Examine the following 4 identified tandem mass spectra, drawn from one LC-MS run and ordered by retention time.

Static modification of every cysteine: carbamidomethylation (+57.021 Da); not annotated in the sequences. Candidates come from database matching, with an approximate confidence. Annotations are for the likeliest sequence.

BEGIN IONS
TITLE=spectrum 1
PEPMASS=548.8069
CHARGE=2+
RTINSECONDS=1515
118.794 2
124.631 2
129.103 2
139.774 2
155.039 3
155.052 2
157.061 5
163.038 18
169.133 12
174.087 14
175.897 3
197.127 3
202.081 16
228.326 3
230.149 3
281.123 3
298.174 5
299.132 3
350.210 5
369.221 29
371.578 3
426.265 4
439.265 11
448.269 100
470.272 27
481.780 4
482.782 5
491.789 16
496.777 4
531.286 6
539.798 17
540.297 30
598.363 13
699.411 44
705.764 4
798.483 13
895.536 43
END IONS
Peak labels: internal-PV-CO (169.133); a2 (174.087); internal-PV (197.127); b2 (202.081); internal-TK (230.149); b3-H2O (281.123); internal-PVT (298.174); b3 (299.132); y6 2+ (350.210); y3 (369.221); y8-H2O 2+ (439.265); y8 2+ (448.269); y4 (470.272); y9-H2O 2+ (482.782); y9 2+ (491.789); p-H2O 2+ (539.798); p-NH3 2+ (540.297); y5 (598.363); y6 (699.411); y7 (798.483); y8 (895.536)
Leading candidate: NSPVTKTPPR
Conf.: 99%
Other contenders: none
Calculated monoisotopic mass: 1095.6037 Da; Species: Homo sapiens; Neutral mass: 1095.599 Da

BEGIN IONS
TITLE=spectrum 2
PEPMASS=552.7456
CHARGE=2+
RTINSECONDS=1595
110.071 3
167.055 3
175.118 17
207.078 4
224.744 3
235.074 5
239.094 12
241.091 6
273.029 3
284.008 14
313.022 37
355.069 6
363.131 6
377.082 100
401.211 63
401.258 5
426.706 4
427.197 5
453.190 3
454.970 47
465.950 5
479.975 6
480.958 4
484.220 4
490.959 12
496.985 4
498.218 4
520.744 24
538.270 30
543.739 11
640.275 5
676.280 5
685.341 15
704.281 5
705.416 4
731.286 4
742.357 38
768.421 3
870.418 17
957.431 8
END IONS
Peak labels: immonium H (110.071); y1 (175.118); a2 (207.078); b2 (235.074); b3 (363.131); y3 (401.211); y7-H2O 2+ (426.706); y7-NH3 2+ (427.197); p-CH4SO 2+ (520.744); y4 (538.270); p-H2O 2+ (543.739); a6 (676.280); y5 (685.341); b6 (704.281); y6 (742.357); y7 (870.418)
Leading candidate: M(+15.99)SQGFHPER
Conf.: 99%
Other contenders: none
Calculated monoisotopic mass: 1103.4818 Da; Species: Homo sapiens; Neutral mass: 1103.477 Da

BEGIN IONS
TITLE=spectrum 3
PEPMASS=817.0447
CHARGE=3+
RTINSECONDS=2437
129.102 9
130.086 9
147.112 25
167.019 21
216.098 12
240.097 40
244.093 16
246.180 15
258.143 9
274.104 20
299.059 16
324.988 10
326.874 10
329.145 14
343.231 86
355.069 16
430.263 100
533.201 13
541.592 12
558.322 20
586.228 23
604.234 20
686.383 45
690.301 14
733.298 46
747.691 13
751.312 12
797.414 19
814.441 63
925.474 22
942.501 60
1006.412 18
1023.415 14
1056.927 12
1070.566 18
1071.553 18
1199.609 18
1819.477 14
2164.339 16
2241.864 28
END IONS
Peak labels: y1-H2O (129.102); y1-NH3 (130.086); y1 (147.112); internal-SQ (216.098); internal-NE (244.093); y2 (246.180); b3 (274.104); y3 (343.231); y4 (430.263); b5 (533.201); y5 (558.322); b6-H2O (586.228); b6 (604.234); y6 (686.383); b7-H2O (733.298); b7 (751.312); y7-NH3 (797.414); y7 (814.441); y8-NH3 (925.474); y8 (942.501); b10 (1023.415); y9 (1070.566); y10 (1199.609)
Leading candidate: TN(+0.98)GMQAFSQGLNEQQQQQSPVK
Conf.: 85%
Other contenders: TNGMQ(+0.98)AFSQGLNEQQQQQSPVK (10%)
These differ only in where the modification sits.
Calculated monoisotopic mass: 2448.1340 Da; Species: Homo sapiens; Neutral mass: 2448.112 Da

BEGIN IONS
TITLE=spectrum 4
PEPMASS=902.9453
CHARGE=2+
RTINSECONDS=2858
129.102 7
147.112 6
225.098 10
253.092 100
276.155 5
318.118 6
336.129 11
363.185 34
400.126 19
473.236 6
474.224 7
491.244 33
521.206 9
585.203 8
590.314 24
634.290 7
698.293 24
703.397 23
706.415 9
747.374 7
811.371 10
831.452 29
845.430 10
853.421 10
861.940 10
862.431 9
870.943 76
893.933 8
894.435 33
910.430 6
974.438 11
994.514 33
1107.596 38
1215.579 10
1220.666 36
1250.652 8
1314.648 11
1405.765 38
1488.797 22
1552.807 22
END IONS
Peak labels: y1-H2O (129.102); y1 (147.112); a2 (225.098); b2 (253.092); y2 (276.155); b3-CH4SO (336.129); y3 (363.185); b3 (400.126); y4-H2O (473.236); y4-NH3 (474.224); y4 (491.244); b5-CH4SO (521.206); b5 (585.203); y5 (590.314); b6-CH4SO (634.290); b6 (698.293); y6 (703.397); b7-CH4SO (747.374); b7 (811.371); y7 (831.452); y14 2+ (845.430); p-CH4SO 2+ (870.943); p-H2O 2+ (893.933); p-NH3 2+ (894.435); b8 (974.438); y8 (994.514); y9 (1107.596); b10 (1215.579); y10 (1220.666); b11-CH4SO (1250.652); b11 (1314.648); y12 (1405.765); y13-CH4SO (1488.797); y13 (1552.807)
Leading candidate: DHM(+15.99)GQLLYQLVQSEK
Conf.: 99%
Other contenders: none
Calculated monoisotopic mass: 1803.8825 Da; Species: Homo sapiens; Neutral mass: 1803.876 Da

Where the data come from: The sample derives from Homo sapiens. Digested with trypsin. Acquired with HCD fragmentation.